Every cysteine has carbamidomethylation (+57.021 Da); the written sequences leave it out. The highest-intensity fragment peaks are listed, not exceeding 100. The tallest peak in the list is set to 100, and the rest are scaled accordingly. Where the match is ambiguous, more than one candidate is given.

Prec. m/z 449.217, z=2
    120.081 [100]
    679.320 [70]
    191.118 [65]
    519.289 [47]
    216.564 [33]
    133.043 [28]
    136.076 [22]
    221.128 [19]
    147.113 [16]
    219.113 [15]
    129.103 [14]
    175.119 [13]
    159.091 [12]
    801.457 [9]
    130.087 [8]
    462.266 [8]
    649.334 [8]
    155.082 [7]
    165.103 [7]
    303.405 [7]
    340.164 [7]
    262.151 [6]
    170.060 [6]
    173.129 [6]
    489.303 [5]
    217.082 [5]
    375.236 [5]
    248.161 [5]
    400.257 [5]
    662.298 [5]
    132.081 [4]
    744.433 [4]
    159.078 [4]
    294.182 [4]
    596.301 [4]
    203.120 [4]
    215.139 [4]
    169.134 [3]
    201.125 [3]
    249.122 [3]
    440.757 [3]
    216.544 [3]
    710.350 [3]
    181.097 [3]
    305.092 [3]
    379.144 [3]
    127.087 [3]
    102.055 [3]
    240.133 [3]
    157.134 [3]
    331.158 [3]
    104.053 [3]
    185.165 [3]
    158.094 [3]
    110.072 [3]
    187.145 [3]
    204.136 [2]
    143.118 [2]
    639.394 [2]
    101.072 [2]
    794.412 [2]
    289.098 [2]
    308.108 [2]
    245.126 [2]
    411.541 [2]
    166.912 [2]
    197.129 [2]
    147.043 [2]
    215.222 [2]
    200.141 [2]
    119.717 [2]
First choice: AFCGSLSR
Assignment confidence: almost certain, 99%
Close rivals: nothing close
Share of listed intensity explained: 58%
Cleavages seen: 6 of 7
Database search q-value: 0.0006
Protein match: Regenerating islet-derived protein 3-beta (Reg3b, P35230)
Protein positions: 144-151
Protein's organism: Mus musculus
Neutral mass: 896.419 Da
What each peak is: 120.081 is imm F, 133.043 is imm C(cam), 158.094 is y1-NH3, 173.129 is internal SL-CO, 175.119 is y1, 191.118 is a2, 201.125 is internal SL, 219.113 is b2, 245.126 is y2-NH3, 262.151 is y2, 305.092 is internal CGS, 308.108 is internal FC, 331.158 is y6-H2O 2+, 340.164 is y6 2+, 375.236 is y3, 379.144 is b3, 462.266 is y4, 519.289 is y5, 662.298 is y6-NH3, 679.320 is y6

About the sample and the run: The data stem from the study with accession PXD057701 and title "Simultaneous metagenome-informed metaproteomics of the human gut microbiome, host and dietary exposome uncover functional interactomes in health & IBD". Species in the dataset: Homo sapiens and Mus musculus. The peptides result from digestion with trypsin. Acquired with HCD fragmentation.